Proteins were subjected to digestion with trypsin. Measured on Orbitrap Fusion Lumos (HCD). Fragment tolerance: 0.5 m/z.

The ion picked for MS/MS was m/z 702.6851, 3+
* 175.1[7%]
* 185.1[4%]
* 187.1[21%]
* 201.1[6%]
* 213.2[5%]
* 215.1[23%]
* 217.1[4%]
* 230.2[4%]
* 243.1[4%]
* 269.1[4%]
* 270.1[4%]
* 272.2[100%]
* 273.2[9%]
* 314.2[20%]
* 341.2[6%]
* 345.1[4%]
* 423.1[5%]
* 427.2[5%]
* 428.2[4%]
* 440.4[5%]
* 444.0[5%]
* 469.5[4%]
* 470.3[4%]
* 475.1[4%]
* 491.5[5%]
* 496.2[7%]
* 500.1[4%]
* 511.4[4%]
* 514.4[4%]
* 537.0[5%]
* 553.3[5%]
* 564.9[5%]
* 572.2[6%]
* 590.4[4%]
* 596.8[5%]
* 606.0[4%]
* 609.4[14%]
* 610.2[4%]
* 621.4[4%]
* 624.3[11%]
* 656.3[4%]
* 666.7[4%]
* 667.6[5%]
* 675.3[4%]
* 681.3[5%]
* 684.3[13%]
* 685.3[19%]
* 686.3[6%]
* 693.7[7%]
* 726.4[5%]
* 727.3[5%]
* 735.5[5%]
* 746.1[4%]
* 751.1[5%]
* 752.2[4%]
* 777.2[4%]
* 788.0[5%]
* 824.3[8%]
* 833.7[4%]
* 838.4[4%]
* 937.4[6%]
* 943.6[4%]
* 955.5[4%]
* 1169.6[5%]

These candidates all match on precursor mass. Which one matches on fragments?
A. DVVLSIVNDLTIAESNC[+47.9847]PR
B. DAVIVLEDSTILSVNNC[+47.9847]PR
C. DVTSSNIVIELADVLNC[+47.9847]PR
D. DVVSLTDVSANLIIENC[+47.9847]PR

Answer: A

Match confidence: 0.90
Fragment ions: 175.1 = y1, 272.2 = y2, 423.1 = y3, 624.3 = y5, 824.3 = y7, 937.4 = y8, 215.1 = b2, 314.2 = b3, 427.2 = b4, 514.4 = b5, 726.4 = b7, 955.5 = b9, 1169.6 = b11, 609.4 = b6-H2O, 187.1 = a2, 610.2 = b6-H2O 13C